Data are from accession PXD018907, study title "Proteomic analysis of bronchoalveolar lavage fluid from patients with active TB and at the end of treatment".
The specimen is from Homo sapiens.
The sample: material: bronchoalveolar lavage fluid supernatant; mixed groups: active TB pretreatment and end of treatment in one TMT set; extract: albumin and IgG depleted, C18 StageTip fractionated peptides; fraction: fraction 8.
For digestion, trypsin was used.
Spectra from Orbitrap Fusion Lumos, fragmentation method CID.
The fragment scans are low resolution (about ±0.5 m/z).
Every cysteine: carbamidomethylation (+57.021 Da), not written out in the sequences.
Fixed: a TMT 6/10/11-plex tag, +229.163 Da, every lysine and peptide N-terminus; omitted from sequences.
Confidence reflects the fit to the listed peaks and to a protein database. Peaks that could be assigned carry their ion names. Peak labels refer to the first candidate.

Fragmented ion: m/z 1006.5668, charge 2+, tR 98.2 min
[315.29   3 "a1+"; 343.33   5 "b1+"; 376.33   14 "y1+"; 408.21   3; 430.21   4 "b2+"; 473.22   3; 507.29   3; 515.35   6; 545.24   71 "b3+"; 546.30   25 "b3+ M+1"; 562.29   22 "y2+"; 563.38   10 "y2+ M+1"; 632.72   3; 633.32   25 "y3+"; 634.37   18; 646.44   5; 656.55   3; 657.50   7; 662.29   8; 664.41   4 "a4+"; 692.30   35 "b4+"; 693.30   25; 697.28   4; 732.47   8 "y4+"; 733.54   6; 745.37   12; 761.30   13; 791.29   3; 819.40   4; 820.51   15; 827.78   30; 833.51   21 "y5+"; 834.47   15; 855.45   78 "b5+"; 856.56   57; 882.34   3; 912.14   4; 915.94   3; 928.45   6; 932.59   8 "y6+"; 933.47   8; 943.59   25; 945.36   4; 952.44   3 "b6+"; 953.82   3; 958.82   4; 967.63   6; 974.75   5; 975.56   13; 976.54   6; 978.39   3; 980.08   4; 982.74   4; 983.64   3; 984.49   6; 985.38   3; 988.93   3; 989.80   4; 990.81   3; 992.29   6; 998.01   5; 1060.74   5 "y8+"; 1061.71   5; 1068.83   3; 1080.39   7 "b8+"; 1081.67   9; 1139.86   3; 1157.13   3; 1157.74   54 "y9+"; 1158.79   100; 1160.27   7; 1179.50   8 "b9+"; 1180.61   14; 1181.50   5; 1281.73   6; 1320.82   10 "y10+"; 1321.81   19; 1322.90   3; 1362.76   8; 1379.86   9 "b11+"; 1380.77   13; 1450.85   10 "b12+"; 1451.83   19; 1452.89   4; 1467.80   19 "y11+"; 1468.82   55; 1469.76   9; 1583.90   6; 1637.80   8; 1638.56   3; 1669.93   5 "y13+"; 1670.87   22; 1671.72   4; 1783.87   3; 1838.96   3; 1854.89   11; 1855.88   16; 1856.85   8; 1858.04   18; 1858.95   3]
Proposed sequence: ISDFYPGAVTVAWK, probability 99%
Mods: only the fixed ones | Molecular formula: C91[13C]8H148N18[15N]2O24 | Calculated monoisotopic mass: 2011.1184 Da | Backbone bonds with an ion: 12 of 13 | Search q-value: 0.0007 | Specificity: one end was not made by the enzyme | Order not fixed by the main ion series: G7-A8